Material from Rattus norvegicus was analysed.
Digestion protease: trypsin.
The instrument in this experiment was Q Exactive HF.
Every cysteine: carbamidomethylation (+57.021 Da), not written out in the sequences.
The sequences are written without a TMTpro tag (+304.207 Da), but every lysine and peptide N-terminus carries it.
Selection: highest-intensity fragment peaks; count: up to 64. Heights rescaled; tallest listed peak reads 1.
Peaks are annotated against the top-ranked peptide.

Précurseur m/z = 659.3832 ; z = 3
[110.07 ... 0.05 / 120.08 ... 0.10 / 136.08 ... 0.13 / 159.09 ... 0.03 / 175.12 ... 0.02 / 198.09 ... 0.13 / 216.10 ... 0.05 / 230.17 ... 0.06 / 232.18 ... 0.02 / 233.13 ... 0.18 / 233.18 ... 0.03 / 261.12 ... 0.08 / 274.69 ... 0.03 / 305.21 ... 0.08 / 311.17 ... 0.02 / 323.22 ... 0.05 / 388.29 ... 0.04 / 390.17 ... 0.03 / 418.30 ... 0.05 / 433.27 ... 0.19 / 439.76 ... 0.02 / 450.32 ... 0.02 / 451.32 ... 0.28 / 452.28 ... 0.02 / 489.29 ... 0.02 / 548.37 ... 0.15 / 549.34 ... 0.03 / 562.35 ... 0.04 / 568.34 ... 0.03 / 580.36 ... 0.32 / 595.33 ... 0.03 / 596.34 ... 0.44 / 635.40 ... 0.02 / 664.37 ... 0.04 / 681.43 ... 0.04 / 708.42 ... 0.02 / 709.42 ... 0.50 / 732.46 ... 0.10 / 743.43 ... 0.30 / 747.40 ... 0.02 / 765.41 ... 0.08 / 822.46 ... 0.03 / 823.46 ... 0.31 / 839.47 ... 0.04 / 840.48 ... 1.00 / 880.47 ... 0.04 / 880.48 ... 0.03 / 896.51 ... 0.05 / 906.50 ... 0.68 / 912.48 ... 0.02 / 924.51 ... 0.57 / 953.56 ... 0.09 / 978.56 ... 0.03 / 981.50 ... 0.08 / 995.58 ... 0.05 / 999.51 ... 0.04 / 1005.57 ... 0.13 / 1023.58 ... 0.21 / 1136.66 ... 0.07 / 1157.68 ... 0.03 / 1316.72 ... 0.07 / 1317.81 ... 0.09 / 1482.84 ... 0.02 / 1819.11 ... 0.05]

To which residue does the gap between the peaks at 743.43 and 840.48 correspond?
With a residue mass of 97.05, proline (P) matches the gap of 97.05.

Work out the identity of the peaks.
840.48,y4
906.50,b5-H2O
924.51,b5
709.42,b3
596.34,b2
580.36,y2
823.46,b4
743.43,y3
451.32,y1
1023.58,b6
433.27,b1
233.13,PY-CO internal
1005.57,b6-H2O
198.09,NT-H2O internal
136.08,imm(Y)
953.56,y5
261.12,PY internal
305.21,tag ion
1136.66,b7
216.10,NT internal
995.58,a6
896.51,a5
562.35,y2-H2O
681.43,a3
822.46,y4-H2O
568.34,a2
390.17,PYE internal

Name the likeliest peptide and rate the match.
1. QYLNTVIPYEK (firm, 99%)

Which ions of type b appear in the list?
b1, b2, b3, b4, b5, b6 and b7.

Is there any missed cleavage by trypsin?
There are none.

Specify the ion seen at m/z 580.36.
What appears at m/z 580.36 is y2, namely the last 2 residues (EK), charge 1+.

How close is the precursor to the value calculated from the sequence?
The error is +0.1 ppm relative to the theoretical m/z of 659.3831.